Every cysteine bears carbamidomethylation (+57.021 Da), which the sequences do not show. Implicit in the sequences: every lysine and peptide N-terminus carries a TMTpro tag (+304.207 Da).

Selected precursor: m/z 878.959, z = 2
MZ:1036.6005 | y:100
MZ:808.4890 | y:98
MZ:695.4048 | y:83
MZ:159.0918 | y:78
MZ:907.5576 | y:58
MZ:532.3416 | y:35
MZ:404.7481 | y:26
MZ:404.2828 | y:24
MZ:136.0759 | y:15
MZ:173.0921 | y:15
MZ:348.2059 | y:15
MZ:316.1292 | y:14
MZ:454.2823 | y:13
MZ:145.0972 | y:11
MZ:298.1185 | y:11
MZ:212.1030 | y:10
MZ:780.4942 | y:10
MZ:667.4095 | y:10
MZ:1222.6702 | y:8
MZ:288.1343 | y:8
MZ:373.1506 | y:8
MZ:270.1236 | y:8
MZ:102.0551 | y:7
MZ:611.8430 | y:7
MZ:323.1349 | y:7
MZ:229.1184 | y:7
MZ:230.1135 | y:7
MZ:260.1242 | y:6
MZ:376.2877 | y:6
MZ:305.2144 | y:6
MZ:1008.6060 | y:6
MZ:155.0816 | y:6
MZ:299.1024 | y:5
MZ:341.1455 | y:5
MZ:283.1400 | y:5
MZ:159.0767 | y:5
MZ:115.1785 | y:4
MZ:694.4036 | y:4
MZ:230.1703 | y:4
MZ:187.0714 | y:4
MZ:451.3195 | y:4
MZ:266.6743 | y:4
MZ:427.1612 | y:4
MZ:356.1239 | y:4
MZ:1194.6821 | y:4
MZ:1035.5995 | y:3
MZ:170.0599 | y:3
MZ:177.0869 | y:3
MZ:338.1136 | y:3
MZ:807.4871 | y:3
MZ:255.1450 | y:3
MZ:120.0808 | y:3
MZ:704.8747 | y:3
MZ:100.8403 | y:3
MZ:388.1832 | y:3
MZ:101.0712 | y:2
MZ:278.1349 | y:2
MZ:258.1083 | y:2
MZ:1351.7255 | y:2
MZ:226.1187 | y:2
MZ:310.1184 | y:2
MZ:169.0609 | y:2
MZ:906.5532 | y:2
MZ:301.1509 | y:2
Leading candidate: VQYLVEWEGATAS
Estimated probability: 99%
Matched intensity: 82% | Backbone bonds with an ion: 10 of 12 | Source protein: Metal-response element-binding transcription factor 2 (Mtf2, Q02395) | Protein positions: 581-593 | Measured neutral mass: 1755.903 Da
Identified fragments: 101.0712 immonium Q, 102.0551 immonium E, 136.0759 immonium Y, 145.0972 int AT-CO, 155.0816 int AT-H2O, 159.0767 y2-H2O, 159.0918 immonium W, 169.0609 int EG-H2O, 173.0921 int AT, 177.0869 y2, 187.0714 int EG, 212.1030 int GAT-H2O, 229.1184 int VE, 230.1135 int GAT, 258.1083 int EGA, 260.1242 y3-H2O, 278.1349 y3, 288.1343 int EW-CO, 298.1185 int EW-H2O, 301.1509 int GATA, 305.2144 tag ion, 316.1292 int EW, 373.1506 int WEG, 376.2877 a1, 388.1832 y5-H2O, 404.2828 b1, 532.3416 b2, 667.4095 a3, 695.4048 b3, 780.4942 a4, 808.4890 b4, 907.5576 b5, 1008.6060 a6, 1036.6005 b6, 1194.6821 a7, 1222.6702 b7, 1351.7255 b8

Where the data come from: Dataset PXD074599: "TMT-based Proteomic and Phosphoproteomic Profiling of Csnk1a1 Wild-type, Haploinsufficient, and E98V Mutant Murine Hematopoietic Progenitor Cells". Sample organism: Mus musculus. The study profiles the proteome and phosphoproteome of murine hematopoietic progenitor cells carrying different Csnk1a1 genotypes: wild type, heterozygous floxed, Cre-excised haploinsufficient (modelling del(5q) MDS) and the E98V point mutant. All genotypes were multiplexed with TMTpro 16-plex labelling, and the pooled peptides were high-pH fractionated, with phosphopeptides enriched for the phosphoproteome. Sample conditions: material: hematopoietic progenitor cells; extract: total proteome; mixed genotypes: Csnk1a1 wild type, heterozygous floxed, haploinsufficient, E98V mutant; fraction: 28. Proteins were subjected to digestion with trypsin. MS instrument: Orbitrap Exploris 480 | fragmentation: HCD.